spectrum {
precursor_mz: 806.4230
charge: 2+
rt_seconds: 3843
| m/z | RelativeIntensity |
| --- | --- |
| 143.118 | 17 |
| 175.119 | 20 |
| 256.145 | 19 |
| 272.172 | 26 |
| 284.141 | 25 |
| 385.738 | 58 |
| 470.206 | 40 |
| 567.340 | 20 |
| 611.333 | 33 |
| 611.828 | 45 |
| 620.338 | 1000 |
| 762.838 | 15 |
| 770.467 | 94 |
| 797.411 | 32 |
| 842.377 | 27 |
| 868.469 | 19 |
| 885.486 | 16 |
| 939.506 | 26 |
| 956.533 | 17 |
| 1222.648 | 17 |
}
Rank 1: GLSDPWADSVGVRPR
Confidence: very likely, 90%
Next best: -
Modified residues: none | Molecular formula: C70H110N22O22 | Error: +9.3 ppm | Explained intensity: 99% | Backbone bonds with an ion: 6 of 14 | Neutral mass: 1610.831 Da | Residues the ladder does not order: G1-D4, P5-W6, S9-R13
Peak annotations:
a2 143.118
y1 175.119
internal PW-CO 256.145
y2 272.172
internal PW 284.141
y7++ 385.738
internal DPWA 470.206
y5-NH3 567.340
y11-H2O++ 611.333
y11-NH3++ 611.828
y11++ 620.338
y7 770.467
precursor-H2O++ 797.411
b8 842.377
y8-NH3 868.469
y8 885.486
y9-NH3 939.506
y9 956.533
y11-NH3 1222.648

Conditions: The sample under study is from Homo sapiens. Protease: trypsin. Precursor fragmentation: HCD.